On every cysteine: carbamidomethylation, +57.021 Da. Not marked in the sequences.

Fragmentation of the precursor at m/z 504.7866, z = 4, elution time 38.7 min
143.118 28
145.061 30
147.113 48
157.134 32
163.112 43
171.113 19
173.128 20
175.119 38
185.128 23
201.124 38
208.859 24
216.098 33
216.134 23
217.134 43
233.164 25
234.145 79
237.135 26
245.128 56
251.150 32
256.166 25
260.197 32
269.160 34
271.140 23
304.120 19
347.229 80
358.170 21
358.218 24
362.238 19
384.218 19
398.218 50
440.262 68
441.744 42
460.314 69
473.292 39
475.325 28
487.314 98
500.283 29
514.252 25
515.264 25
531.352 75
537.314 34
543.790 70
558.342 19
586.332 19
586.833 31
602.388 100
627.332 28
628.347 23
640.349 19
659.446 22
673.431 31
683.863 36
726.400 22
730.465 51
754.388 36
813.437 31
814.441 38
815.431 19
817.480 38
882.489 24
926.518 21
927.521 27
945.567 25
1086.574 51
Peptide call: KLHFIENFGLSGAAAIISK [99%]
Mods: none; Theoretical neutral mass: 2015.1204 Da; Precursor mass error: -1.5 ppm; Explained intensity: 39%; Order not shown by the fragments: K1-N7, F8-G9, S11-G12
Annotation:
143.118 28 unassigned
145.061 30 unassigned
147.113 48 y1
157.134 32 unassigned
163.112 43 unassigned
171.113 19 unassigned
173.128 20 unassigned
175.119 38 unassigned
185.128 23 unassigned
201.124 38 unassigned
208.859 24 unassigned
216.098 33 internal SGA
216.134 23 y2-H2O
217.134 43 unassigned
233.164 25 unassigned
234.145 79 y2
237.135 26 unassigned
245.128 56 unassigned
251.150 32 unassigned
256.166 25 internal AAI
260.197 32 unassigned
269.160 34 unassigned
271.140 23 internal GAAA
304.120 19 unassigned
347.229 80 y3
358.170 21 unassigned
358.218 24 unassigned
362.238 19 unassigned
384.218 19 unassigned
398.218 50 internal LHF
440.262 68 unassigned
441.744 42 b7 2+
460.314 69 y4
473.292 39 unassigned
475.325 28 unassigned
487.314 98 unassigned
500.283 29 prec-H2O 4+
514.252 25 unassigned
515.264 25 unassigned
531.352 75 y5
537.314 34 unassigned
543.790 70 b9 2+
558.342 19 unassigned
586.332 19 unassigned
586.833 31 unassigned
602.388 100 y6
627.332 28 unassigned
628.347 23 unassigned
640.349 19 unassigned
659.446 22 unassigned
673.431 31 y7
683.863 36 unassigned
726.400 22 unassigned
730.465 51 unassigned
754.388 36 unassigned
813.437 31 unassigned
814.441 38 unassigned
815.431 19 unassigned
817.480 38 y9
882.489 24 b7
926.518 21 b18-H2O 2+
927.521 27 unassigned
945.567 25 unassigned
1086.574 51 b9

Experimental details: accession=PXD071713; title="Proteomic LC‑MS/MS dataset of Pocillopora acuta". Biological source: Pocillopora acuta. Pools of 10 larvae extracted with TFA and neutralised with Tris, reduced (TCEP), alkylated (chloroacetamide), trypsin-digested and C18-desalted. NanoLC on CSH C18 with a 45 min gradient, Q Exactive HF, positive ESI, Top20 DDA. The sample: material: whole larvae (pool of 10); time: stage 4 settler. The protease here was trypsin. Note that the data were acquired on Q Exactive HF with HCD fragmentation.